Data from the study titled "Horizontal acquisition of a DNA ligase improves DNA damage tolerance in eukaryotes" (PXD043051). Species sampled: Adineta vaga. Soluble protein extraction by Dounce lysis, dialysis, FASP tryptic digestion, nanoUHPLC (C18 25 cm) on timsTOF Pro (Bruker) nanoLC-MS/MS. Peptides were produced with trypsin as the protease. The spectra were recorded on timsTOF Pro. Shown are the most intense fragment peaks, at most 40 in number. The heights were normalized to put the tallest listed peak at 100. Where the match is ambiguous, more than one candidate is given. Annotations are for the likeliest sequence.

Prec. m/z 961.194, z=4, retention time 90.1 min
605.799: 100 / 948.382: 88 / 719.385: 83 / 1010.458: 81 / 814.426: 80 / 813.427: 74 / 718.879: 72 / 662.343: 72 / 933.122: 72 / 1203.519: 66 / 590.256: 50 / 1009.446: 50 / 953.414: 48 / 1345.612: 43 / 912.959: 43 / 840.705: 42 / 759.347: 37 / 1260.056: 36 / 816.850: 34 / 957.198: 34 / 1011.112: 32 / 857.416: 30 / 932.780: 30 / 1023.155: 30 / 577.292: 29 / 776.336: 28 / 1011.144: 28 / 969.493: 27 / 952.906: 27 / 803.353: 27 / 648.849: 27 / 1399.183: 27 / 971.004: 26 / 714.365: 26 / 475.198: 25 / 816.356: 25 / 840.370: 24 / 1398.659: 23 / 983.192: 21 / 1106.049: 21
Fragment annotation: 590.256 [y5] | 776.336 [y6] | 948.382 [y8] | 816.356 [y14^2+] | 952.906 [y16^2+] | 1009.446 [y17^2+] | 1203.519 [y20^2+] | 1260.056 [y21^2+] | 840.370 [y21^3+] | 1010.458 [y26^3+] | 714.365 [b6] | 813.427 [b7] | 577.292 [b10^2+] | 605.799 [b11^2+] | 662.343 [b12^2+] | 718.879 [b13^2+] | 912.959 [b16^2+] | 969.493 [b17^2+] | 1106.049 [b19^2+] | 719.385 [b13^2+ iso1] | 816.850 [y14^2+ iso1] | 840.705 [y21^3+ iso1] | 953.414 [y16^2+ iso1]
Assignment: IMRPTDVPDQGLLC[+57.0215]DLLWSDPDKEVN[+0.9840]GWGENDR - fairly high
PTMs: carbamidomethylation on C14 and deamidation on N26; Cleavages seen: 12 of 32; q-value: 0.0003; Stretches of unproven order: I1-D6, P8-Q10, C14-L16, W18-S19, D20-V25, N26-G27, G29-R33